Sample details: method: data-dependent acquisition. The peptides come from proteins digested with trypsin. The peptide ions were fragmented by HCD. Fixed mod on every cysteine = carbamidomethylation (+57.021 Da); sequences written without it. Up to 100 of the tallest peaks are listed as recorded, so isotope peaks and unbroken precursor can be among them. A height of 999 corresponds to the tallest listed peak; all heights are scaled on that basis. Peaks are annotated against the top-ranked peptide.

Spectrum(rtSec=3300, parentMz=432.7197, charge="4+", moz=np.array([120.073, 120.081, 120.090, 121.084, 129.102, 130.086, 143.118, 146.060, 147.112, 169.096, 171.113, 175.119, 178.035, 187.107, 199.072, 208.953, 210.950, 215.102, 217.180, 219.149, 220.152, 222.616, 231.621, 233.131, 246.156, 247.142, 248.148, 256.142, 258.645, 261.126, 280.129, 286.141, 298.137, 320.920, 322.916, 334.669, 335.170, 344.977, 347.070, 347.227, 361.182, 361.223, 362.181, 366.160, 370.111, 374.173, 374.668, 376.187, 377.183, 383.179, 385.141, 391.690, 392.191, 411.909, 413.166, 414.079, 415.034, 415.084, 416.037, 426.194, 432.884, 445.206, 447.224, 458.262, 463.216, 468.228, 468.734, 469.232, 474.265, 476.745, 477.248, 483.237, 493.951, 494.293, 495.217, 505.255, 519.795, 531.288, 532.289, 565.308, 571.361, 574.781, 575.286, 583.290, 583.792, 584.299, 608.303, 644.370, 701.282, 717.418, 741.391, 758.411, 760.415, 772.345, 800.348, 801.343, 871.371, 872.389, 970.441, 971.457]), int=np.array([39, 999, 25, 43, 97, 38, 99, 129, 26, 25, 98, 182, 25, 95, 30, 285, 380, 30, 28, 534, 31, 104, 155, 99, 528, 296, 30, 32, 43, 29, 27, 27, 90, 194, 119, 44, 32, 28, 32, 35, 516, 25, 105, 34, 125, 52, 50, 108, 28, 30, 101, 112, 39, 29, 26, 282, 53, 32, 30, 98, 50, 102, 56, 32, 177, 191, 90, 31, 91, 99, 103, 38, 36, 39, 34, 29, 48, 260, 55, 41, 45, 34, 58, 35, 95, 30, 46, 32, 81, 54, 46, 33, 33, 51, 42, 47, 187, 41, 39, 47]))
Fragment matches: 175.119 y1 | 246.156 y2 | 361.182 y3 | 474.265 y4 | 531.288 y5 | 644.370 y6 | 758.411 y7 | 583.792 y11 2+ | 247.142 b2 | 376.187 b3 | 463.216 b4 | 701.282 b6 | 800.348 b7 | 871.371 b8 | 970.441 b9 | 741.391 y7-NH3 | 574.781 y11-H2O 2+ | 575.286 y11-NH3 2+ | 445.206 b4-H2O | 219.149 a2 | 772.345 a7 | 143.118 internal VA-CO | 169.096 internal SV-H2O | 171.113 internal VA | 187.107 internal SV | 286.141 internal GID | 120.081 imm F | 121.084 imm F M+1 | 220.152 a2 M+1 | 532.289 y5 M+1
Putative peptide: FVESVDVAVNLGIDAR with an aluminium ion in place of three protons (+23.958 Da); the site is not settled 90%